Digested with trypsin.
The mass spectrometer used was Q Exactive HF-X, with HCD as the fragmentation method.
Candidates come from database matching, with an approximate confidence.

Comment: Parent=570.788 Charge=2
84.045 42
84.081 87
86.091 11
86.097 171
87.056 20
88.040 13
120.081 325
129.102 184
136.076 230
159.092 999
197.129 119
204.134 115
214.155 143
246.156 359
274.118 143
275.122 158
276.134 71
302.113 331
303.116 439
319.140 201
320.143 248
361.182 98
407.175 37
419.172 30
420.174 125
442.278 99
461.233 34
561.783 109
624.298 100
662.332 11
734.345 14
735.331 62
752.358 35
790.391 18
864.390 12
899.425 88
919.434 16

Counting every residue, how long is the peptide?
Residue count: 9.

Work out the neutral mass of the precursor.
The neutral mass is 1139.561 Da, from (m/z − 1.00728) × 2.

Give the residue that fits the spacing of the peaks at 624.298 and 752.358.
The match is glutamine (Q): gap 128.060, residue mass 128.059.

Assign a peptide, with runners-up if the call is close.
* QLFQYQEGK | firm

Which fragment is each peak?
E-H2O immonium 84.045
K-NH3 immonium 84.081
L/I immonium 86.097
F immonium 120.081
y1-H2O 129.102
Y immonium 136.076
y2 204.134
a2 214.155
y4 461.233
precursor-H2O++ 561.783
y5 624.298
b5-H2O 662.332
y6-H2O 734.345
y6-NH3 735.331
y6 752.358
b6-H2O 790.391
y7 899.425
b7-H2O 919.434

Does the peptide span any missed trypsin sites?
There are none.

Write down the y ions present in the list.
y2, y4, y5, y6 and y7.

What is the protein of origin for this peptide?
PCF11 cleavage and polyadenylation factor subunit (Pcf11, A0A9S4HM55), residues 483 to 491.

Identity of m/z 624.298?
m/z 624.298 is identified as y5, representing the last 5 residues (YQEGK), charge 1+.